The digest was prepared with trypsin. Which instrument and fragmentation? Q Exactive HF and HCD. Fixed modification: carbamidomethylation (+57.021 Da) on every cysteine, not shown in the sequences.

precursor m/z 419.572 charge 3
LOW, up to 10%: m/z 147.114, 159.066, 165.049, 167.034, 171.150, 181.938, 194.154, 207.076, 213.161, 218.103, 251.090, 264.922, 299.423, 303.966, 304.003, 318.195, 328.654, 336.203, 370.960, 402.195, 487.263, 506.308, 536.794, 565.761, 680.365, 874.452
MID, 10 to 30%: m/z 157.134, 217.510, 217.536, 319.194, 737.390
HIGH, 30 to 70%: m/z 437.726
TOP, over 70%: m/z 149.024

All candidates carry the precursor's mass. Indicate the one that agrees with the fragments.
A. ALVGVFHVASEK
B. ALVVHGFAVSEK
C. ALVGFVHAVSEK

B, sequence ALVVHGFAVSEK.

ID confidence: 99%
What each peak is: {"147.114": "y1", "157.134": "a2", "336.203": "internal VVH", "437.726": "y8 2+", "487.263": "y9 2+", "536.794": "y10 2+", "680.365": "y6", "737.390": "y7", "874.452": "y8"}